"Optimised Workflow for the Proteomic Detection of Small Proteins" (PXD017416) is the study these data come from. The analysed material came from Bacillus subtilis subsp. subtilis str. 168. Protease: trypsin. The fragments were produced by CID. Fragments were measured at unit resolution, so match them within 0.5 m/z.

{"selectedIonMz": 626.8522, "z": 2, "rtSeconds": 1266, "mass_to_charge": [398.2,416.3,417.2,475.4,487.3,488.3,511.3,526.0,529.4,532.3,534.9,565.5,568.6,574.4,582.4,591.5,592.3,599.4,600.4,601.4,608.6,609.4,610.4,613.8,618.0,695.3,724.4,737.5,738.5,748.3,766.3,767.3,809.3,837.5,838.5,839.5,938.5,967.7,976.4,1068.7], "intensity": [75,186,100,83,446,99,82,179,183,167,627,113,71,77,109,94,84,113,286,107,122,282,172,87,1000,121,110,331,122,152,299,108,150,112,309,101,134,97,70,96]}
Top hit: ALTETHAILQR
ID confidence: 99%
Next best: none found
Chemical formula: C54H93N17O17 | Mass error: -2.9 ppm | Share of listed intensity explained: 54% | Species: Bacillus subtilis | Precursor neutral mass: 1251.690 Da
Identified fragments: y3 (416.3) | y4 (529.4) | y5 (600.4) | y6 (737.5) | y7 (838.5) | y8 (967.7) | y9 (1068.7) | y9(2+) (534.9) | y10(2+) (591.5) | b7 (724.4) | b8 (837.5) | y4-18 (511.3) | y5-18 or y10-18(2+) (582.4) | prec-18(2+) (618.0) | y5 13C (601.4) | y6 13C (738.5) | y7 13C (839.5)